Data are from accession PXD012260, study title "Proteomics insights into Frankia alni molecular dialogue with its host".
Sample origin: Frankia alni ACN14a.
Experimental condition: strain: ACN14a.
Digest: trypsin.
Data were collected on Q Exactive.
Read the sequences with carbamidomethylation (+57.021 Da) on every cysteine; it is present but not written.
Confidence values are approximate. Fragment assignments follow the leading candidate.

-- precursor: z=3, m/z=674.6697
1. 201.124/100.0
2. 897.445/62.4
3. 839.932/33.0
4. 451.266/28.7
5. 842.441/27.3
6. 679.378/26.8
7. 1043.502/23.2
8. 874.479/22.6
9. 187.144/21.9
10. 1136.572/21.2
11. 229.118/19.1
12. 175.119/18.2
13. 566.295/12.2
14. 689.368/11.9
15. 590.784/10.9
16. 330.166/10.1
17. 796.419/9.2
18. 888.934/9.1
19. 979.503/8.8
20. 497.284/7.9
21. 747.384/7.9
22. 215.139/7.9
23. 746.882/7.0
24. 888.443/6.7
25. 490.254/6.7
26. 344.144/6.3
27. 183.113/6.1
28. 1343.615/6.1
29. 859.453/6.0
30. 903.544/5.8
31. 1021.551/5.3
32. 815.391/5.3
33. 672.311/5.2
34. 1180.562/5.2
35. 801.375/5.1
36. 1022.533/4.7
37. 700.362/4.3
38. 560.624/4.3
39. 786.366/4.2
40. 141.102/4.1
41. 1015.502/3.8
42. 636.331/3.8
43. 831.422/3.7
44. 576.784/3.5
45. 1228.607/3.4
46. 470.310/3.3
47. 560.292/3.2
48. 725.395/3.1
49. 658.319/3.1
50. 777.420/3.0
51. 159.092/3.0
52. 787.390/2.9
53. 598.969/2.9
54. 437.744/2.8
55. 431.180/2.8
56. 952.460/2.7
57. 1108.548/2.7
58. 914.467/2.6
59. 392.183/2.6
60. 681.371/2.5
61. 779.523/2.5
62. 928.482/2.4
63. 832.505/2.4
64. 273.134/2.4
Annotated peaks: y1 (175.119), a2 (201.124), b2 (229.118), b3 (344.144), b7-H2O++ (392.183), b4 (431.180), y3 (451.266), y7++ (490.254), y13+++ (560.292), y13+++ M+1 (560.624), y4 (566.295), b10++ (590.784), y15+++ (636.331), b11++ (672.311), y5 (679.378), y10++ (689.368), y11++ (746.882), y11++ M+1 (747.384), b13++ (786.366), y12++ (796.419), b7 (801.375), y13-NH3++ (831.422), y13++ (839.932), y6 (842.441), y14-H2O++ (888.443), y14-NH3++ (888.934), y14++ (897.445), b8 (914.467), y7 (979.503), a9 (1015.502), b9 (1043.502), y8 (1108.548), b10 (1180.562), b11 (1343.615)
What it could be:
  DLDSVDRIEHYLDYLR, 99%
Mods: none
Chemical formula: C89H136N24O30
Monoisotopic mass: 2020.9854 Da
Mass error: +0.9 ppm
Bond coverage: 14 of 15
From protein: Tyrosine specific protein phosphatases domain-containing protein (FRAAL5664, Q0RE18)
Taxon: Frankia alni